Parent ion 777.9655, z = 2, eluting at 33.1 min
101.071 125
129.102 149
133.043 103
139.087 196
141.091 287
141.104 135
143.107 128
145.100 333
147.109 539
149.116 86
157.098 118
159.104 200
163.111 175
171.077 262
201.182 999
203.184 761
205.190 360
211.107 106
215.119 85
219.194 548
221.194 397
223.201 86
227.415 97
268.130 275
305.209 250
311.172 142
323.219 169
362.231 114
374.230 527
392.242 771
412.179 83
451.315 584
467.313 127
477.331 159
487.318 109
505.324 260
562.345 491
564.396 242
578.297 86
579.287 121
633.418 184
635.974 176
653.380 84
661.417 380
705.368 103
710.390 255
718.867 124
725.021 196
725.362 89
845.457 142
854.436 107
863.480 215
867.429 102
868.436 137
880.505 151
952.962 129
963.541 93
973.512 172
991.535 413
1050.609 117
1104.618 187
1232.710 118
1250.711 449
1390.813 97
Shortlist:
1) (+304.21)-SLGVDSQIK(+304.21), 0.99
Modifications: an iTRAQ 8-plex tag on the N-terminus and an iTRAQ 8-plex tag on K9
Chemical formula: C54[13C]14H119N17[15N]2O21
Mass error: -4.7 ppm
Bonds covered: 7 of 8
Annotated peaks: 101.071 immonium Q; 305.209 cleaved tag; 392.242 b1; 451.315 y1; 477.331 a2; 487.318 b2-H2O; 505.324 b2; 562.345 b3; 564.396 y2; 633.418 a4; 661.417 b4; 845.457 b6-H2O; 863.480 b6; 963.541 a7; 973.512 b7-H2O; 991.535 b7; 1050.609 y7; 1104.618 b8

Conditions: The biological source of the sample is Capra hircus. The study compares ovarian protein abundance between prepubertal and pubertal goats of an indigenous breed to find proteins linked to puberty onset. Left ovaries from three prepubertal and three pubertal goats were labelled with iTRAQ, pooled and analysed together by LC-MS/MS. Sample conditions: strain: Anhui white goat; material: ovary; itraq mix: prepubertal and pubertal ovaries. The protease used was trypsin. Acquisition was done on Q Exactive HF.